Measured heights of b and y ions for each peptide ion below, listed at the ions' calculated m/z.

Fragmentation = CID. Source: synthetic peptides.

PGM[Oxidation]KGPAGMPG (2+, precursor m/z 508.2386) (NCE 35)
[843.385, 6] = b9, [714.360, 85] = y8, [712.345, 2] = b8, [655.323, 2] = b7
[470.723, 1] = b10^2, [431.202, 2] = y9^2, [430.212, 3] = b4, [422.196, 23] = b9^2
[357.684, 100] = y8^2, [304.133, 6] = y3, [302.117, 12] = b3, [173.092, 4] = y2
[155.081, 7] = b2

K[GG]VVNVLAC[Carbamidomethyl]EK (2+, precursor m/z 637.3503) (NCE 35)
[1127.588, 6] = b9, [1031.555, 6] = y9, [998.545, 4] = b8, [932.487, 100] = y8
[838.515, 9] = b7, [833.419, 55] = y7, [767.477, 16] = b6, [719.376, 16] = y6
[654.393, 17] = b5, [620.307, 55] = y5, [564.298, 3] = b9^2, [555.325, 7] = b4
[516.281, 2] = y9^2, [507.223, 28] = y4, [499.776, 2] = b8^2, [441.282, 38] = b3
[436.186, 23] = y3, [384.242, 2] = b6^2, [342.214, 25] = b2, [327.700, 1] = b5^2
[276.155, 3] = y2

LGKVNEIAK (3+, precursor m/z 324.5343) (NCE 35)
[673.388, 1] = y6, [460.277, 1] = y4, [429.756, 100] = y8^2, [401.245, 4] = y7^2
[377.727, 1] = b7^2, [331.234, 2] = y3, [218.150, 3] = y2, [147.113, 2] = y1